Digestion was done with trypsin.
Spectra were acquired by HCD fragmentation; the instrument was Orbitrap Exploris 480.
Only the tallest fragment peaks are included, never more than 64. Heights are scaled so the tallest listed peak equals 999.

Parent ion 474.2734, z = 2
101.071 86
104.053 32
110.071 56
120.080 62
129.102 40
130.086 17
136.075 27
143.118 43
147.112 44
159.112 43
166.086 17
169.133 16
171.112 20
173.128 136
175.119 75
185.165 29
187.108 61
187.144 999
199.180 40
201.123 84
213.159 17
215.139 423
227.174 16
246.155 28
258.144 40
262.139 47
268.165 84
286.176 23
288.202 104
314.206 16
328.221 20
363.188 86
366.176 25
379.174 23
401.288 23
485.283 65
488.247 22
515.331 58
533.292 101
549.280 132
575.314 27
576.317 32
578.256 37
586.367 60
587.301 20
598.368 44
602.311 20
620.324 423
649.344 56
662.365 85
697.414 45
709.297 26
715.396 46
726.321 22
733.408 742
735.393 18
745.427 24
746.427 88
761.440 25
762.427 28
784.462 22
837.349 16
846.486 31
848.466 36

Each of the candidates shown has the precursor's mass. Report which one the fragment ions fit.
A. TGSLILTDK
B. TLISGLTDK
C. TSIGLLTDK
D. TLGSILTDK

Best fit: B
b and y ions matched to peaks: 4 for A, 9 for B, 4 for C and 6 for D.

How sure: 99%
Matched peaks: 129.102 = y1-H2O; 130.086 = y1-NH3; 143.118 = internal GL-CO; 147.112 = y1; 171.112 = internal GL; 173.128 = internal IS-CO; 187.144 = a2; 199.180 = internal LI-CO; 201.123 = internal IS; 215.139 = b2; 227.174 = internal LI; 258.144 = y5-H2O 2+; 262.139 = y2; 314.206 = internal LIS; 328.221 = b3; 363.188 = y3; 533.292 = y5; 602.311 = y6-H2O; 620.324 = y6; 715.396 = y7-H2O; 733.408 = y7; 846.486 = y8
Probably co-isolated: LDHPDMQANLLR/3 at m/z 474.91, with 175.119 = y1; 288.202 = y2; 366.176 = b3; 401.288 = y3; 515.331 = y4; 578.256 = b5; 586.367 = y5; 709.297 = b6; 837.349 = b7